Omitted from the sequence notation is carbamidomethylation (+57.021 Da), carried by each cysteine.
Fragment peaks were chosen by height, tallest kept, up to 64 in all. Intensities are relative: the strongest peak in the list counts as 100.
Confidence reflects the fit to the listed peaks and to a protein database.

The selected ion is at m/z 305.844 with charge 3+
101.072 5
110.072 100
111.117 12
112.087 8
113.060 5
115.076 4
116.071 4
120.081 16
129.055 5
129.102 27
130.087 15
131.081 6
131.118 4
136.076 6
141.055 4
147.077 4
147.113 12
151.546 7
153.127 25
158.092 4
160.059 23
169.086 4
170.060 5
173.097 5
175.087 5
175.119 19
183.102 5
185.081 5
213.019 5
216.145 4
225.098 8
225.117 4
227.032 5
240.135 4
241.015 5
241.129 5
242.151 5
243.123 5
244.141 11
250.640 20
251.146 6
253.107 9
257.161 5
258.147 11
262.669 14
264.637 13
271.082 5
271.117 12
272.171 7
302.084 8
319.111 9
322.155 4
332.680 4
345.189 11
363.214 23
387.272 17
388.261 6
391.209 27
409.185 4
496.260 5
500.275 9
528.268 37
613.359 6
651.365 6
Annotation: y1 147.113 | b2 244.141 | b3 391.209 | b4 528.268 | b4 2+ 264.637 | y1-H2O 129.102 | y1-NH3 130.087 | y2-H2O 257.161 | y2-NH3 258.147 | a2 216.145 | a3 363.214 | a4 500.275 | IQ internal 242.151 | immonium Q 101.072 | immonium H 110.072 | immonium R-NH3 112.087 | immonium F 120.081
Proposed sequence: RSFHIQK
Probability correct: 80%
Precursor neutral mass: 914.510 Da

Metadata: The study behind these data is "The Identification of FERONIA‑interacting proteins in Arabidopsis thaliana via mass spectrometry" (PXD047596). The material is from Arabidopsis thaliana. Protease for the digest: trypsin. Spectra were acquired by HCD fragmentation; the instrument was Q Exactive HF-X.